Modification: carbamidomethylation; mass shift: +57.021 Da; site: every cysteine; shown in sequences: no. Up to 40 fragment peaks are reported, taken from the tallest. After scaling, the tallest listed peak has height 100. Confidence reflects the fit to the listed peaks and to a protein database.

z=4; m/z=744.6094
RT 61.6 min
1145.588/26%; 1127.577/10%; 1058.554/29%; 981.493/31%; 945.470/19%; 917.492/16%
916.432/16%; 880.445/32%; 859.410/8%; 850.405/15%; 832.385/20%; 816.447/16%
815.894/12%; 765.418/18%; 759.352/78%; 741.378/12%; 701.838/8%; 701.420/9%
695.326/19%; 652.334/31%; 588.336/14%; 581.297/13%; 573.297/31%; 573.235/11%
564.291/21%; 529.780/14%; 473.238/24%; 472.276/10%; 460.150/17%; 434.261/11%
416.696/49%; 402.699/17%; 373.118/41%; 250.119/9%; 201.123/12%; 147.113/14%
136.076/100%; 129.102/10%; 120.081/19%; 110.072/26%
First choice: RNFNYHILSPCDLSNYTDLAM(+15.99)STVK
How sure: 99%
Elemental formula: C129H199N35O42S2
Matched intensity: 95%
Species: Homo sapiens
Measured neutral mass: 2974.408 Da
Residues whose order the peaks leave open: R1-Y5, P10-C11, S22-V24
Explained peaks: 110.072 (imm H); 120.081 (imm F); 129.102 (y1-H2O); 136.076 (imm Y); 147.113 (y1); 201.123 (internal LS); 373.118 (internal PCD); 416.696 (b6^2+); 434.261 (y4); 460.150 (internal SPCD); 473.238 (b7^2+); 529.780 (b8^2+); 564.291 (b9-H2O^2+); 573.235 (internal PCDLS); 573.297 (b9^2+); 581.297 (y5); 588.336 (y6-CH4SO); 652.334 (y6); 695.326 (b5); 701.420 (y7-CH4SO); 701.838 (b11^2+); 759.352 (b12^2+); 765.418 (y7); 815.894 (b13^2+); 816.447 (y8-CH4SO); 832.385 (b6); 850.405 (b14-H2O^2+); 859.410 (b14^2+); 880.445 (y8); 916.432 (b15^2+); 917.492 (y9-CH4SO); 945.470 (b7); 981.493 (y9); 1058.554 (b8); 1127.577 (b9-H2O); 1145.588 (b9)

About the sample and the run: Sampled organism(s): Homo sapiens. Conditions of this sample: strain: HEK293; material: cells; method: SILAC labelling; fraction: 05. Digest: trypsin. Precursor fragmentation: HCD.